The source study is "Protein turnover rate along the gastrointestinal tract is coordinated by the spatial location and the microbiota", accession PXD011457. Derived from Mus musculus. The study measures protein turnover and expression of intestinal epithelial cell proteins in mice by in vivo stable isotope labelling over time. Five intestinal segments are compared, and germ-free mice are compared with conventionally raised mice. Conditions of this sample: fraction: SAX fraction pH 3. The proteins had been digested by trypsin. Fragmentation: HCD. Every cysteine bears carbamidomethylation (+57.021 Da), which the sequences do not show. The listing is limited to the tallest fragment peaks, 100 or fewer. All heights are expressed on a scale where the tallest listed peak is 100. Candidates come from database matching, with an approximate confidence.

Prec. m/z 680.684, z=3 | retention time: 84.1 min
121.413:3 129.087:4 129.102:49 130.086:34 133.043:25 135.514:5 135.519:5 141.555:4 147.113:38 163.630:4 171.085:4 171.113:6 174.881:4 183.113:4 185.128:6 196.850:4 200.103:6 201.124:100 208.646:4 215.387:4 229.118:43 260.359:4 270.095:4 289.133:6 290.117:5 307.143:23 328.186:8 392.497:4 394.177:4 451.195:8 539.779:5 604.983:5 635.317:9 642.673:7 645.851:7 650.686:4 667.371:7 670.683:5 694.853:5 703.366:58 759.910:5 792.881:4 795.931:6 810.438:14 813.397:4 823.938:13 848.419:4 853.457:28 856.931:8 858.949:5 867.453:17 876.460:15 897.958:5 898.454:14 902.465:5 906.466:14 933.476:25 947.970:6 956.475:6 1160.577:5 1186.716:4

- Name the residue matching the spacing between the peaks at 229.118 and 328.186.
  The residue mass of valine (V) is 99.068, which matches the gap of 99.068.

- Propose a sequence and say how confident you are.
  DIVALMTRRAYDLAGSCK
Probability: 99%

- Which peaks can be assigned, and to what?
  129.102 [y1-H2O], 130.086 [y1-NH3], 133.043 [imm. C(cam)], 147.113 [y1], 171.113 [internal-VA], 185.128 [internal-AL], 201.124 [a2], 229.118 [b2], 289.133 [y2-H2O], 290.117 [y2-NH3], 307.143 [y2], 328.186 [b3], 394.177 [y3], 451.195 [y4], 635.317 [y6], 645.851 [b11++], 694.853 [b12-NH3++], 703.366 [b12++], 759.910 [b13++], 823.938 [b15++], 848.419 [y15-NH3++], 856.931 [y15++], 867.453 [b16++], 897.958 [y16-NH3++], 906.466 [y16++]

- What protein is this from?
  DNA topoisomerase 2-beta (Top2b, Q64511), residues 243 to 260.

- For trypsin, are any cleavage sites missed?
  Count: 2. Location: after R8 and R9.

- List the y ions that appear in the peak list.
  y1, y2, y3, y4, y6, y15 and y16.

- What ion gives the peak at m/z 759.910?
  The signal at m/z 759.910 corresponds to b13++, namely the first 13 residues (DIVALMTRRAYDL), charge 2+.